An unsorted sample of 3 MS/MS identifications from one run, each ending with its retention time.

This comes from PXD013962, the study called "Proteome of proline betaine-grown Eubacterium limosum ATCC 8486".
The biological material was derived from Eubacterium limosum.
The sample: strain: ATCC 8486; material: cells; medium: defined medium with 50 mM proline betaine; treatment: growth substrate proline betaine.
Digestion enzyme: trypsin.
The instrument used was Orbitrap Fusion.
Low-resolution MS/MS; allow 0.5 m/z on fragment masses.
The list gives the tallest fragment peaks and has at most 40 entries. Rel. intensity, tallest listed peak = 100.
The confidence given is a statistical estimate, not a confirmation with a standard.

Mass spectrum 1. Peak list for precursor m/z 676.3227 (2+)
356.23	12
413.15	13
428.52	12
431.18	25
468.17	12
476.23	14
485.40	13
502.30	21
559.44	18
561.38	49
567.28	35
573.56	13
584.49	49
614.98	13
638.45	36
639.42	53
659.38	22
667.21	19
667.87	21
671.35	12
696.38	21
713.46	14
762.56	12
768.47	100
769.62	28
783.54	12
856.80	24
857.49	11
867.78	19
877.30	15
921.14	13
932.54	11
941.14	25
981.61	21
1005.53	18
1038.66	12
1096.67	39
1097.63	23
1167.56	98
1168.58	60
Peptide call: AIADNVEYEAEK
ID confidence: confident
Ions assigned:
b5-NH3	468.17
y4	476.23
b5	485.40
b6 or y10(2+)	584.49
y5	639.42
b7-NH3	696.38
b7	713.46
y6	768.47
y6+i	769.62
y7	867.78
y8	981.61
b9	1005.53
y9	1096.67
y9+i	1097.63
y10	1167.56
y10+i	1168.58
Eluted at 22.5 min

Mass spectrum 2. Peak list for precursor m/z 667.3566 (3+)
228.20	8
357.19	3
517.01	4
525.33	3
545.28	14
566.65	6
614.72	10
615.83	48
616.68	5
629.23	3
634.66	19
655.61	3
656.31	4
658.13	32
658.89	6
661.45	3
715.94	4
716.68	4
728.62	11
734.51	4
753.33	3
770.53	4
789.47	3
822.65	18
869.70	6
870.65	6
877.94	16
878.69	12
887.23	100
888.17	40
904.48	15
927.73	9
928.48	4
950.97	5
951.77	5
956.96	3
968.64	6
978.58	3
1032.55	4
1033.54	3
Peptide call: VKENVTVVVKDDEPSVDK
ID confidence: confident
Ions assigned:
b2	228.20
b3	357.19
y9(2+)	517.01
y5	545.28
y11(2+)	615.83
y17(3+)	634.66
y13(2+)	715.94
b13(2+)	728.62
b7	770.53
y7	789.47
y15(2+)	822.65
b8	869.70
y16-H2O(2+)	877.94
y16(2+)	887.23
y8	904.48
b17(2+)	927.73
y17(2+)	950.97
b9	968.64
y9	1032.55
y9+i	1033.54
Eluted at 21.4 min

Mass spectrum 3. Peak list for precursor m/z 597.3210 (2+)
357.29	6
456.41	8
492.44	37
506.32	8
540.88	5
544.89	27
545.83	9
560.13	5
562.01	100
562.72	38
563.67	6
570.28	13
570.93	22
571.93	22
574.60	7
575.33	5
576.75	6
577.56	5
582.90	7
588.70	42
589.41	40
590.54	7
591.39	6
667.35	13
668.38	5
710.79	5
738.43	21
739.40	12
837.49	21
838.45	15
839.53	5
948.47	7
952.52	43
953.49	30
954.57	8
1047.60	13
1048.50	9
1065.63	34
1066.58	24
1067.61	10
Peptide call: KIDVAC(+57.02)NFVK
ID confidence: confident
Ions assigned:
b3	357.29
b4	456.41
precursor-H2O(2+)	588.70
y5	667.35
y5+i	668.38
y6	738.43
y6+i	739.40
y7	837.49
y7+i	838.45
b8	948.47
y8	952.52
y8+i	953.49
b9	1047.60
b9+i	1048.50
y9	1065.63
y9+i	1066.58
Eluted at 23.1 min